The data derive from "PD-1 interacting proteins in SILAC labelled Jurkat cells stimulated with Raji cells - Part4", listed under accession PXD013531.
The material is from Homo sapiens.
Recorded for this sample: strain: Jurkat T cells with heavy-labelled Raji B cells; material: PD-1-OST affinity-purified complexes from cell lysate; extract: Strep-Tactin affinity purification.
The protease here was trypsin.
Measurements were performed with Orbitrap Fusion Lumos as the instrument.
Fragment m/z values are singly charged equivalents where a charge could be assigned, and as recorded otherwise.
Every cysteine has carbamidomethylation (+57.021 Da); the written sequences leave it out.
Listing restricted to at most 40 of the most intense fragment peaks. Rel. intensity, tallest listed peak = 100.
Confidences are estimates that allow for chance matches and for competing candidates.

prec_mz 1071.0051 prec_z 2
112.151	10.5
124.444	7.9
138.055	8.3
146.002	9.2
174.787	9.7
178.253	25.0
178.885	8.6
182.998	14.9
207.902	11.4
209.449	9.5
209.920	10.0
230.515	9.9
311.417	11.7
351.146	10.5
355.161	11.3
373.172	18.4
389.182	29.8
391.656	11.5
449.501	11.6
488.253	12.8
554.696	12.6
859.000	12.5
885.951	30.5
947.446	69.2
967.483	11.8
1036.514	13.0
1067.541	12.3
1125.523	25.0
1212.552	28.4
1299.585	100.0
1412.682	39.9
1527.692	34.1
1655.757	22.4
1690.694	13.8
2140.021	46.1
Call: LGESVQDLSSFDEYSSELK[Label:13C(6)15N(2)] [highly likely, 90%]
Modifications: a heavy SILAC label on K19
Monoisotopic mass: 2139.9939 Da
Backbone bonds with an ion: 6 of 18
Protein's organism: Homo sapiens
Order not fixed by the main ion series: L1-V5, F11-K19
Marked peaks: 1125.523 (y9), 1212.552 (y10), 1299.585 (y11), 1412.682 (y12), 1527.692 (y13), 1655.757 (y14), 373.172 (GESV internal)